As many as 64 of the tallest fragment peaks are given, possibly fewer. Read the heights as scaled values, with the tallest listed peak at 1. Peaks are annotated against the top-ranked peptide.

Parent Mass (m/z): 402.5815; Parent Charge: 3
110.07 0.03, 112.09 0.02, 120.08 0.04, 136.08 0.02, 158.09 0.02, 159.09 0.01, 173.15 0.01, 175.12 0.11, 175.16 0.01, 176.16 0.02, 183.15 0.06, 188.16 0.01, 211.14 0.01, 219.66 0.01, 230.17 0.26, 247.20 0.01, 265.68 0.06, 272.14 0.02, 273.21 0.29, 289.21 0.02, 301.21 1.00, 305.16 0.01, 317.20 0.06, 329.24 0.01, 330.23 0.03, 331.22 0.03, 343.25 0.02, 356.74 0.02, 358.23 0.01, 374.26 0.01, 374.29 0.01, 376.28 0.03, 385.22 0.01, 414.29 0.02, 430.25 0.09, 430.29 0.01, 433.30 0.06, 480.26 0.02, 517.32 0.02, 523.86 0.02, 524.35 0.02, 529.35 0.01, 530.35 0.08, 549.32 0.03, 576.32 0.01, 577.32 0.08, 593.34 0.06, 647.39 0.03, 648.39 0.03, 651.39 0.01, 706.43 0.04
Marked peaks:
376.28	y_1+
433.30	y_2+
530.35	y_3+
265.68	y_3++
301.21	b_1+
430.25	b_2+
577.32	b_3+
273.21	a_1+
549.32	a_3+
120.08	F immonium
230.17	cleaved tag
Putative peptide: [+229.1629]-AEFVPGK[+229.1629]
Assignment confidence: confident, 99%
Modifications: a TMT 6/10/11-plex tag on the N-terminus and a TMT 6/10/11-plex tag on K7
Calculated mass: 1204.7222 Da
Matched intensity: 69%
Cleavages seen: 6 of 6
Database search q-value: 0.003
Protein: Photosystem II extrinsic protein O (psbO, P11472)
Species: Synechococcus elongatus
Precursor neutral mass: 1204.723 Da
Order not shown by the fragments: none

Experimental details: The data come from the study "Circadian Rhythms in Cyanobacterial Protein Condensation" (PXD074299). Source species: Synechococcus elongatus PCC 7942 = FACHB-805. Experimental condition: strain: PCC 7942; time: dusk; extract: insoluble pellet fraction. Proteins were digested with trypsin. Measured on Orbitrap Fusion Lumos (HCD).